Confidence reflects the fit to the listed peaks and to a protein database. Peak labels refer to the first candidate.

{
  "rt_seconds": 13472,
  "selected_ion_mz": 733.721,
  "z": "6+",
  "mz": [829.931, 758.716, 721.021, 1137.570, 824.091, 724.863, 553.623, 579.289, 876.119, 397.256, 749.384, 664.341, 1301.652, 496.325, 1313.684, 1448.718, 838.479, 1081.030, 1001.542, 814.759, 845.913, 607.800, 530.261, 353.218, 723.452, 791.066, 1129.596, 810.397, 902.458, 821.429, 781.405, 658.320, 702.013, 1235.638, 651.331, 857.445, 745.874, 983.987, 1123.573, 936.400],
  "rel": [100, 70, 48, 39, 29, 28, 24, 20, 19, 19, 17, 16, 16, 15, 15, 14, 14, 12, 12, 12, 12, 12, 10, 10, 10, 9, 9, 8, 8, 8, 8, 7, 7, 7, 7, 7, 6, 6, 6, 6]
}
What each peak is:
m/z 397.26: y3 +HLK
m/z 496.33: y4 +V
m/z 723.45: y6 +NI
m/z 838.48: y7 +D
m/z 1001.54: y8 +Y
m/z 1129.60: y9 +Q
m/z 1301.65: y11 +GD
m/z 651.33: y11^2
m/z 1448.72: y12 +F
m/z 724.86: y12^2
m/z 781.41: y13^2 +L
m/z 829.93: y14^2 +P
m/z 553.62: y14^3
m/z 579.29: b11^2
m/z 607.80: b12^2 +G
m/z 664.34: b13^2 +I
m/z 745.87: b14^2 +Y
m/z 810.40: b15^2 +E
m/z 845.91: b16^2 +A
m/z 902.46: b17^2 +I
m/z 983.99: b18^2 +Y
m/z 702.01: b19^3 +H
m/z 1081.03: b20^2 +G
m/z 721.02: b20^3
m/z 1137.57: b21^2 +I
m/z 758.72: b21^3
m/z 791.07: b22^3 +P
m/z 1235.64: b23^2 +V
m/z 824.09: b23^3
m/z 1313.68: b25^2 +VG
m/z 876.12: b25^3
m/z 353.22: int PVVG
m/z 530.26: int PLFGD
m/z 658.32: int PLFGDQ
Assignment: TRAFITHGGTN[Deamidated]GIYEAIYHGIPVVGIPLFGDQYDNIVHLK, probability 80%
Neutral mass: 4396.282 Da

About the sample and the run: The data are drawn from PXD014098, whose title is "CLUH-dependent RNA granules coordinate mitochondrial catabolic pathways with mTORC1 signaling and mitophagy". The biological material was derived from Mus musculus. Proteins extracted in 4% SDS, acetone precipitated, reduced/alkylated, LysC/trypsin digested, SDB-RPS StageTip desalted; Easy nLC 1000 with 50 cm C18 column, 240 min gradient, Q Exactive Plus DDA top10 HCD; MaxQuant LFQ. The digesting enzyme was trypsin. Peptide fragmentation: HCD.